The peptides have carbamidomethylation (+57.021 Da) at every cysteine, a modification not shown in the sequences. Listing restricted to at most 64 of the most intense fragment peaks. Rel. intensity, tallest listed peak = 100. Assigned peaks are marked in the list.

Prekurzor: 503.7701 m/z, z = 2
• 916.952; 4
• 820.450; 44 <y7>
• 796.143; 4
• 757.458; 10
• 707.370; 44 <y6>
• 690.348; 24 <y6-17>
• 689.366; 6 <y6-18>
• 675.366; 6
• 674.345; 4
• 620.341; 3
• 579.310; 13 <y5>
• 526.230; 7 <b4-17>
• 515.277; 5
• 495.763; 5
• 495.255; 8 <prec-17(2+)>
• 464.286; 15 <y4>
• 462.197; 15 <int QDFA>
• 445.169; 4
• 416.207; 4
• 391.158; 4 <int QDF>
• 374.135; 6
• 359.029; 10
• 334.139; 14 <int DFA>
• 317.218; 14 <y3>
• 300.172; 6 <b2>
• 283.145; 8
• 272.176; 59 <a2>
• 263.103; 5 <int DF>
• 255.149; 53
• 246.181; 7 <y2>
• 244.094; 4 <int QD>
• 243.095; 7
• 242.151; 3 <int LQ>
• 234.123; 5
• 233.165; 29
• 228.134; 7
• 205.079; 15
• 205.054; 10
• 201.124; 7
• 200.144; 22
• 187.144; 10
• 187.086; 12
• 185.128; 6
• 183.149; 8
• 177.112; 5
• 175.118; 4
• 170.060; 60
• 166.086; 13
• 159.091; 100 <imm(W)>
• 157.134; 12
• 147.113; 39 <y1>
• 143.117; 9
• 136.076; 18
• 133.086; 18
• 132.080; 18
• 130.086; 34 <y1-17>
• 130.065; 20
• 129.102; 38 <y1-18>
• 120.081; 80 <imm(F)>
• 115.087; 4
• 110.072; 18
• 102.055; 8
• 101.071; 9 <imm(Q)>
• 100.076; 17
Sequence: WLQDFAVK
Match confidence: 0.99
Alternative assignments: none
Mods: none
Explained intensity: 55%
Bond coverage: 7 of 7
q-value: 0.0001
Observed mass: 1005.526 Da
Order taken from the database: none

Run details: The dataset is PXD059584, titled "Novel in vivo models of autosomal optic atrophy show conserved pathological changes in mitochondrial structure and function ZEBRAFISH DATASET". Organism(s): Danio rerio. Recorded for this sample: material: larval heads. The protein sample was treated with trypsin for digestion. Instrument | Q Exactive. The software merged each recognised isotope cluster into one peak at charge 1.